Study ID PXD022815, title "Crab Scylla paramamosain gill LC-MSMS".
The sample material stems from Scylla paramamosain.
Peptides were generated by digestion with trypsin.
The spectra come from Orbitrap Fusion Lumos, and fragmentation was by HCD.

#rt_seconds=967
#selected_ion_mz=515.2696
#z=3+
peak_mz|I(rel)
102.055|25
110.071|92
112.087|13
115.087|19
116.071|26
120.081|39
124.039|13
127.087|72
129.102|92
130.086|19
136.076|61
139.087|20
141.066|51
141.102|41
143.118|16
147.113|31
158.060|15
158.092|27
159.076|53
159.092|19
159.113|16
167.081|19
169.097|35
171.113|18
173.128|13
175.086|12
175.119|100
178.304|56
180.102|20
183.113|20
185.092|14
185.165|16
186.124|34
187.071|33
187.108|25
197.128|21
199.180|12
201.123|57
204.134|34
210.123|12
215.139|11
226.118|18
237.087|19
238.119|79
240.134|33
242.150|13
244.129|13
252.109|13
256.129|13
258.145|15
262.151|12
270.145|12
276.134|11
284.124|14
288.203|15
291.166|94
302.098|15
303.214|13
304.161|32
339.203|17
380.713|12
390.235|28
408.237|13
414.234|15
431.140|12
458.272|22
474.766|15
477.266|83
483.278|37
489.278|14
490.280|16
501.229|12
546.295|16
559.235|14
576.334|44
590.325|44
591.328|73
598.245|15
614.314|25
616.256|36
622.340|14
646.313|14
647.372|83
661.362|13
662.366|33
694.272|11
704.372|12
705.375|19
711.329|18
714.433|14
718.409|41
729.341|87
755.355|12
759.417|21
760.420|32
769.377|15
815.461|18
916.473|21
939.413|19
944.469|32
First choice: IGKDEADPAAVSVSGK
P(correct): 0.99
Mods: none
Monoisotopic mass: 1542.7890 Da
Mass error: -1.3 ppm
Backbone bonds with an ion: 12 of 15
Neutral mass: 1542.787 Da
Residues the ladder does not order: I1-G2, K3-D4, E5-A6
Labelled peaks:
291.166  y3
129.102  y1-H2O
729.341  b7
647.372  y7
477.266  y5
576.334  y6
141.102  b3-H2O^2+
718.409  y8
186.124  y2-H2O
204.134  y2
240.134  int(PAA)
147.113  y1
390.235  y4
187.108  y2-NH3
614.314  b6
102.055  imm(E)
130.086  y1-NH3
711.329  b7-H2O
226.118  int(VSG-H2O)
171.113  b2
815.461  y9
339.203  int(PAAV)
143.118  a2
258.145  int(AVS)
414.234  b4
284.124  int(ADP)
242.150  int(AAV)
244.129  int(VSG)
408.237  y9^2+
431.140  int(DEAD)